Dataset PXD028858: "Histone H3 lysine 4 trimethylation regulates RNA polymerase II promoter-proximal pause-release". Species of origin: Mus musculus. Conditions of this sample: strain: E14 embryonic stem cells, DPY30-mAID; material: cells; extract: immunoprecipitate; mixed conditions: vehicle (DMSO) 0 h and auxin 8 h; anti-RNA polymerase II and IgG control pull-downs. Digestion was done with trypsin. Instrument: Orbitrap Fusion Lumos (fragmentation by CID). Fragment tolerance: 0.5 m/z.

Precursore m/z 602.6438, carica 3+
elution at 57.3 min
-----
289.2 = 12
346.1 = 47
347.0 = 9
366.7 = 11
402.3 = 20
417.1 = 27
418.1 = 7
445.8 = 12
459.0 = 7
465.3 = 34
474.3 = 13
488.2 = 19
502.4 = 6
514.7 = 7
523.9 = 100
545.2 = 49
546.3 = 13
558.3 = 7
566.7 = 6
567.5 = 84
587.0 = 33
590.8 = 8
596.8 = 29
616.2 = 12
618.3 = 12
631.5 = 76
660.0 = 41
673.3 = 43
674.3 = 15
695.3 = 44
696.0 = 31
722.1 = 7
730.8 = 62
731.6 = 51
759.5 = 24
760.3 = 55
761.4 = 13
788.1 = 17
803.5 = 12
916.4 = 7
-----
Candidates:
1. [TMTpro]-GGGAAGGASGVSGAGAAGGGR - very strong
Modified residues: a TMTpro tag on the N-terminus | Monoisotopic mass: 1804.9101 Da | Mass error: -0.3 ppm | Bond coverage: 15 of 20 | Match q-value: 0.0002 | Source protein: Kelch domain-containing protein 10 (Klhdc10, Q6PAR0) | Position in protein: 14-34 | Organism: Mus musculus | Order not fixed by the main ion series: G1-A5, G20-R21
What each peak is:
- 289.2: y3
- 346.1: y4
- 417.1: y5
- 488.2: y6
- 545.2: y7
- 616.2: y8
- 673.3: y9
- 760.3: y10
- 916.4: y12
- 459.0: y12^2+
- 502.4: y13^2+
- 566.7: y15^2+
- 618.3: b5
- 366.7: b7^2+
- 803.5: b8
- 402.3: b8^2+
- 445.8: b9^2+
- 474.3: b10^2+
- 523.9: b11^2+
- 567.5: b12^2+
- 631.5: b14^2+
- 660.0: b15^2+
- 695.3: b16^2+
- 730.8: b17^2+
- 759.5: b18^2+
- 788.1: b19^2+
- 465.3: b10-H2O^2+
- 514.7: b11-H2O^2+
- 558.3: b12-H2O^2+
- 587.0: b13-H2O^2+
- 722.1: b17-H2O^2+
- 596.8: precursor-H2O^3+
- 418.1: y5 iso1
- 546.3: y7 iso1
- 674.3: y9 iso1
- 761.4: y10 iso1